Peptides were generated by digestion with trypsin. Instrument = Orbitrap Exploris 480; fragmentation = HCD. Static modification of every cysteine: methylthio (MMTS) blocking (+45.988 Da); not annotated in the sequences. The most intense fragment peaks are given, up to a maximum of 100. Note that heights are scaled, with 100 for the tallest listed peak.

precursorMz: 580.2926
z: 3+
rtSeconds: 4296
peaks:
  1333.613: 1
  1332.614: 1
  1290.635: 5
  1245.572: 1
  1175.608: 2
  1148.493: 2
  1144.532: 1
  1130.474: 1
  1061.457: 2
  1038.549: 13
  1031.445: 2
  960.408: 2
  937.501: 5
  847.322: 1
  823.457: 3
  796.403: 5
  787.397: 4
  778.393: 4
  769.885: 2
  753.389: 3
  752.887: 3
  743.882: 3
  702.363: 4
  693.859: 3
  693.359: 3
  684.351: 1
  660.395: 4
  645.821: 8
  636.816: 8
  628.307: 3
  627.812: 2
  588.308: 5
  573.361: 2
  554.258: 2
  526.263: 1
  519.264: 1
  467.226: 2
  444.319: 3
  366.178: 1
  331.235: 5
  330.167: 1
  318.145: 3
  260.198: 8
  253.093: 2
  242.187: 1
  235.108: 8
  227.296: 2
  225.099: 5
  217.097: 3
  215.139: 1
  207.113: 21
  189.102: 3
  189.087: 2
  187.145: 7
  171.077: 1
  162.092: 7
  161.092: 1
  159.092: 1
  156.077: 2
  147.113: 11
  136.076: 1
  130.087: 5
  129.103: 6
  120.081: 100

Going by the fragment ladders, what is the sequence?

The neutral mass of the precursor (m/z 580.2926, 3+) is 1737.856 Da.

Reading the y ions from the C-terminus, with water plus a proton (19.018) as the start:
y1 147.113: +128.095 = K
y2 260.198: +113.085 = L/I
y3 331.235: +71.037 = A
y4 444.319: +113.084 = L/I
y5 573.361: +129.042 = E
y6 660.395: +87.034 = S
y7 823.457: +163.062 = Y
y8 937.501: +114.044 = N
y9 1038.549: +101.048 = T
y10 1175.608: +137.059 = H
y11 1290.635: +115.027 = a gap consistent with D
Interval from the last y ion to the full peptide (MH+): 448.23 = a stretch that the mass alone does not identify

Result: (448.23 Da)(115.027 Da)HTNYSELALK, incomplete where a mass is shown. Leu and Ile weigh the same, so both are written L.

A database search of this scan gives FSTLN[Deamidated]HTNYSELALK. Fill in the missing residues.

448.23: FSTL, 448.232 by calculation
115.027: N[Deamidated], 115.027 by calculation
Total: 1737.857 Da calculated, 1737.856 Da from the precursor.

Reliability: 99%
Fragment ions:
120.081  imm(F)
129.103  y1-18
130.087  y1-17
136.076  imm(Y)
147.113  y1
161.092  internal-ST-28
171.077  internal-ST-18
187.145  internal-TL-28
189.087  internal-ST
207.113  a2
215.139  internal-TL
217.097  b2-18
225.099  internal-N[Deamidated]H-28
235.108  b2
242.187  y2-18
253.093  internal-N[Deamidated]H
260.198  y2
318.145  b3-18
330.167  internal-TLN[Deamidated]
331.235  y3
366.178  internal-LN[Deamidated]H
444.319  y4
467.226  internal-TLN[Deamidated]H
573.361  y5
588.308  y10^2+
636.816  y11-18^2+
645.821  y11^2+
660.395  y6
693.359  y12-18^2+
693.859  y12-18^2+ 13C
702.363  y12^2+
743.882  y13-18^2+
752.887  y13^2+
753.389  y13^2+ 13C
787.397  y14-18^2+
796.403  y14^2+
823.457  y7
937.501  y8
1038.549  y9
1148.493  b10-18
1175.608  y10
1290.635  y11